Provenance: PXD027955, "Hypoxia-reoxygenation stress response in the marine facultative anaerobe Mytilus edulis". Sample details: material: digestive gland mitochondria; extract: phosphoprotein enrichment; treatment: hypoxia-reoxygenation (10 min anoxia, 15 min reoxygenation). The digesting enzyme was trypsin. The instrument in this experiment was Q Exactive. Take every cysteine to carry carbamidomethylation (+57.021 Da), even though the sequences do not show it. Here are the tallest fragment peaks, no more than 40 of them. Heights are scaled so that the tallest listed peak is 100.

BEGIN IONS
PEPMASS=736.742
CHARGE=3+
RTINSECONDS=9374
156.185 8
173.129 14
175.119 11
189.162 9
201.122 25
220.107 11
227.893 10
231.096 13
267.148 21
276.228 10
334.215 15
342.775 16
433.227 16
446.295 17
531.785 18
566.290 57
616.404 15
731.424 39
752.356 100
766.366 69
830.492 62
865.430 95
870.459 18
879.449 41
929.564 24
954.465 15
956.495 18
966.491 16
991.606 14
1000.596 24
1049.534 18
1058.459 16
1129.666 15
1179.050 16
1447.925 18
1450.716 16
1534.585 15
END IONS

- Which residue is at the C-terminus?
  The residue is lysine (K).

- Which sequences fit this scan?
  VHSELADLLTEAVVDAVLSVK
How sure: 0.99

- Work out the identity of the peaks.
  752.356 b7, 865.430 b8, 830.492 y8, 566.290 b5, 731.424 y7, 201.122 LS internal, 1000.596 y10, 929.564 y9, 446.295 y4, 433.227 b8²⁺, 616.404 y6, 173.129 LS-CO internal, 231.096 TE internal

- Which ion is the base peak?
  The annotation at m/z 752.356 is b7, which stands for the first 7 residues (VHSELAD), charge 1+.

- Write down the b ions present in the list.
  b5, b7 and b8.

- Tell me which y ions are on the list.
  y4, y6, y7, y8, y9 and y10.

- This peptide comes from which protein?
  CCT6 (MEDL_17464, A0A8S3R0A9), residues 160 to 180.